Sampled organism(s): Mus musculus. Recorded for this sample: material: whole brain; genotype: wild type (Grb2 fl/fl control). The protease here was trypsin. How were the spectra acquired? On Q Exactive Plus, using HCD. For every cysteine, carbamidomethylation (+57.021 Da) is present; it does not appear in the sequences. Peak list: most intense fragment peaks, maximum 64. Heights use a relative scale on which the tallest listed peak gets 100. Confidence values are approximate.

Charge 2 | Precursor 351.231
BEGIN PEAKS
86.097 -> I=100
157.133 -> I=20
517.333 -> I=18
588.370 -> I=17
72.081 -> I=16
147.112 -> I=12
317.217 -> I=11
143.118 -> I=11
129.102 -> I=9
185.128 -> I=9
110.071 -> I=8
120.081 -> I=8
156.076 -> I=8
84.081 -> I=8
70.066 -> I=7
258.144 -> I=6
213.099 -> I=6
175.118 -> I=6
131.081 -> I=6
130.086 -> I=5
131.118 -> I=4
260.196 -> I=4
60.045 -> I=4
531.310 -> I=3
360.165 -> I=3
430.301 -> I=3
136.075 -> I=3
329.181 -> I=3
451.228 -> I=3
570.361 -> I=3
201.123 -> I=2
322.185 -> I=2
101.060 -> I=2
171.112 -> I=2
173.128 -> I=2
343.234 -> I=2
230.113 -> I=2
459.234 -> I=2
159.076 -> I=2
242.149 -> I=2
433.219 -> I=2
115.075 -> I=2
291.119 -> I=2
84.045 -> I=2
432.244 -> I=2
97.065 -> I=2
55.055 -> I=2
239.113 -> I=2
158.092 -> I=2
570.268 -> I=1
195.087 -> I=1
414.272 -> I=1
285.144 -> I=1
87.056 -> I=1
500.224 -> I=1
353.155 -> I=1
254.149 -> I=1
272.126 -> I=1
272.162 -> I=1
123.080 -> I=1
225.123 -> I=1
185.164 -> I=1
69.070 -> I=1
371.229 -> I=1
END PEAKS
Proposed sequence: LASLGLK
Probability correct: 98%
Next best: none in contention
PTMs: none
Formula: C32H60N8O9
Monoisotopic mass: 700.4483 Da
Matched intensity: 68%
Order taken from the database: none
Interpreted peaks: imm. S (60.045); imm. K-NH3 (84.081); imm. L/I (86.097); y1-H2O (129.102); y1-NH3 (130.086); int(AS-CO) (131.081); int(LG-CO) (143.118); y1 (147.112); a2 (157.133); int(AS) (159.076); int(LG) (171.112); int(SL-CO) (173.128); b2 (185.128); int(SL) (201.123); b3-H2O (254.149); int(SLG) (258.144); y2 (260.196); b3 (272.162); y3 (317.217); int(ASLG) (329.181); int(SLGL) (371.229); y4 (430.301); y5 (517.333); y6-H2O (570.361); y6 (588.370)